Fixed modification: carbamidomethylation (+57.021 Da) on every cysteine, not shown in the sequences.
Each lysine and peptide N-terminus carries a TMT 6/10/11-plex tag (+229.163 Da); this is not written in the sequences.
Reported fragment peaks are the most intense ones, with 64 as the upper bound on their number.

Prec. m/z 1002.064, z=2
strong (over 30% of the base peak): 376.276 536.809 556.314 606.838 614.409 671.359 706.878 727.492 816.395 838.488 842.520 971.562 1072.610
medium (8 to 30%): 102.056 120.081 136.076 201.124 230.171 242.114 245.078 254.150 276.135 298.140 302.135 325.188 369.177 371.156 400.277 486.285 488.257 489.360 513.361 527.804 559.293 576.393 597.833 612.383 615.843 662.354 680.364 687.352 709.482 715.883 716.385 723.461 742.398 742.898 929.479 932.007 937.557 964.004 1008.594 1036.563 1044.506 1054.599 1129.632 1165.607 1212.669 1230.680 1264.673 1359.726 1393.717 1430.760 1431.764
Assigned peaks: 971.562 (b7), 727.492 (b5), 842.520 (b6), 1072.610 (b8), 614.409 (b4), 513.361 (b3), 1129.632 (b9), 230.171 (whole tag), 400.277 (b2), 1359.726 (b11), 1230.680 (b10), 1431.764 (b12 iso1), 1430.760 (b12), 1212.669 (b10-H2O), 709.482 (b5-H2O), 1054.599 (b8-H2O), 102.056 (Imm-E), 302.135 (TEA internal)
Likeliest peptide: AVLTIDETGTEAAAVTVL
Confidence in the match: firm
Modifications: only the fixed ones | Elemental formula: C85[13C]4H152N19[15N]O31 | Backbone bonds with an ion: 11 of 17 | Observed mass: 2002.113 Da | Specificity: one end was not made by the enzyme | Stretches of unproven order: A1-V2, A13-L18

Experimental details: The sample was sourced from Mus musculus. The sample: strain: NOD; fraction: HiRIEF fraction 01. Digestion protease: trypsin. Recorded with HCD fragmentation (instrument: Q Exactive HF).